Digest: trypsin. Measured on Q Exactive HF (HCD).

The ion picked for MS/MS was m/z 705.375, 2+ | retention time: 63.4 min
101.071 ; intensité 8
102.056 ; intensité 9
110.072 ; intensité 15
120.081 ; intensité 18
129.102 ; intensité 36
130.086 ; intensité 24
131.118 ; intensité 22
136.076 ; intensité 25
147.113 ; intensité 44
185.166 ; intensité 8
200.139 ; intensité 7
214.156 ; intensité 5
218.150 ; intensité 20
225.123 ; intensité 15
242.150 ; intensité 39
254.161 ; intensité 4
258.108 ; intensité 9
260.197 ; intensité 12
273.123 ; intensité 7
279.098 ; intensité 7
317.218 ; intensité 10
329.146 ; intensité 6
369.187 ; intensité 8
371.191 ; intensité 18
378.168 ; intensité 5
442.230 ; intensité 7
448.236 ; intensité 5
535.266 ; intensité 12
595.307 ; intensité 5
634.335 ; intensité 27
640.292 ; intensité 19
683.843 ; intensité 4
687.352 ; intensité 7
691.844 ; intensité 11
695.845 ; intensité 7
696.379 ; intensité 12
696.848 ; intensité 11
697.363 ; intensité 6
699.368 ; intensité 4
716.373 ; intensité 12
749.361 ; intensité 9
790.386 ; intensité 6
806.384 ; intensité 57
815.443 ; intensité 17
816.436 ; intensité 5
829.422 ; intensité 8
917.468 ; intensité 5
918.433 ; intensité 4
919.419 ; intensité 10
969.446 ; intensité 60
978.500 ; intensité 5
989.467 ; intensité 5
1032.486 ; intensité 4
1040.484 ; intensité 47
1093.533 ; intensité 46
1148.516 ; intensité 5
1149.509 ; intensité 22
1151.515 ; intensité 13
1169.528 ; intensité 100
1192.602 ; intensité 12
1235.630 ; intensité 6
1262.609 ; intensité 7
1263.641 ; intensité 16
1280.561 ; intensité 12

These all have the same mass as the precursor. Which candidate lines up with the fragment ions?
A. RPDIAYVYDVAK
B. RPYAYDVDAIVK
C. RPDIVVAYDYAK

Answer: A
The b and y ions that match come to 12 for A, 3 for B and 7 for C.

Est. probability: 0.99
Ion assignments:
y1: 147.113
y2: 218.150
y3: 317.218
y5: 595.307
b2: 254.161
b3: 369.187
b6: 716.373
b7: 815.443
b8: 978.500
b9: 1093.533
b10: 1192.602
b11: 1263.641
y1-H2O: 129.102
y1-NH3: 130.086
y2-H2O: 200.139
y11-H2O: 1235.630
precursor-H2O++: 696.379
internal VYD: 378.168
Y immonium: 136.076
Likely interfering peptide: IQEAYGDVSGLCR [z=2] - b2 242.150, b3 371.191, b4 442.230, y4 448.236, y5 535.266, y6 634.335, y7 749.361, y8 806.384, y9 969.446, y10 1040.484, y11 1169.528